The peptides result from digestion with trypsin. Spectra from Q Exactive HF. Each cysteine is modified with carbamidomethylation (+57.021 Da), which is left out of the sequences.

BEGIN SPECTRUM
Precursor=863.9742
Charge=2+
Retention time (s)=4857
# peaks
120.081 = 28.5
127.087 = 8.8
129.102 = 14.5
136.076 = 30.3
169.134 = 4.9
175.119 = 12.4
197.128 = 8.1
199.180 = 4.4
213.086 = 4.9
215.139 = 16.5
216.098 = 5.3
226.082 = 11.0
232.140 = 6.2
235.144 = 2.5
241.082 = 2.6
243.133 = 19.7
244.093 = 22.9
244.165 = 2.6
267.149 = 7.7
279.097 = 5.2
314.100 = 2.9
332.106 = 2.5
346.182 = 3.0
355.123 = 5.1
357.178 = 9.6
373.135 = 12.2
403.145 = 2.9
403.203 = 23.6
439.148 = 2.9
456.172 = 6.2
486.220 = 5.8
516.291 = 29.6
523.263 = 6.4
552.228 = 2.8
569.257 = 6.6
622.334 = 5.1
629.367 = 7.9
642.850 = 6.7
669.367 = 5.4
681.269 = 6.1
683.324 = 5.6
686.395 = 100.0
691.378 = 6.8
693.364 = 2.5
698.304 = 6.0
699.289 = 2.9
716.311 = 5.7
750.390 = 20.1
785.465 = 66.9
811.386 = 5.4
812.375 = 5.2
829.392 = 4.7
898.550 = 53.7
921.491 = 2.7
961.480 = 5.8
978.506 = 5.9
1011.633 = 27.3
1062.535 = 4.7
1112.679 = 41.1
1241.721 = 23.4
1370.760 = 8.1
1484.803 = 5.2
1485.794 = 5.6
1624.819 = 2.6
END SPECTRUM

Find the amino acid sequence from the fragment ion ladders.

With m/z 863.9742 and charge 2+, the precursor has a neutral mass of 1725.934 Da.

We read the y series from the C-terminus, starting from water plus a proton (19.018):
y1 175.119: +156.101 = R
y2 232.140: +57.021 = G
y3 346.182: +114.042 = N
y4 403.203: +57.021 = G
y5 516.291: +113.088 = L/I
y6 629.367: +113.076 = L/I
y7 686.395: +57.028 = G
y8 785.465: +99.070 = V
y9 898.550: +113.085 = L/I
y10 1011.633: +113.083 = L/I
y11 1112.679: +101.046 = T
y12 1241.721: +129.042 = E
y13 1370.760: +129.039 = E
y14 1484.803: +114.043 = N
Last y ion to MH+: 242.14 = perhaps E + L/I, or K + N (order unknown)

b-ion ladder, read starting at the N-terminus, from a single proton (1.007):
b2 243.133: +242.126 = perhaps E + L/I, or K + N (order unknown)
b3 357.178: +114.045 = N
b4 486.220: +129.042 = E
b6 716.311: +230.091 = perhaps E + T, or M + V (order unknown)
b7 829.392: +113.081 = L/I

Putting the steps together: [242.126 Da]NEETLLVGLLGNGR. This is not a full sequence. L = Leu or Ile.

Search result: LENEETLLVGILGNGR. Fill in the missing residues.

242.126 = LE (calculated 242.127)
Whole peptide: calculated 1725.926 Da, measured 1725.934.

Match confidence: 0.99
Ions assigned: y7 = 686.395 | y8 = 785.465 | y9 = 898.550 | y11 = 1112.679 | y5 = 516.291 | y10 = 1011.633 | y4 = 403.203 | y12 = 1241.721 | internal EN = 244.093 | b2 = 243.133 | a2 = 215.139 | y1 = 175.119 | internal ENE = 373.135 | internal EN-H2O = 226.082 | b3 = 357.178 | y13 = 1370.760 | y6 = 629.367 | y2 = 232.140 | b6-H2O = 698.304 | b4 = 486.220 | b6 = 716.311 | y14 isotope = 1485.794 | y7-NH3 = 669.367 | b7-H2O = 811.386 | internal EN-CO = 216.098 | b7-NH3 = 812.375 | y14 = 1484.803 | internal ENE-H2O = 355.123 | b7 = 829.392 | y3 = 346.182 | b6-NH3 = 699.289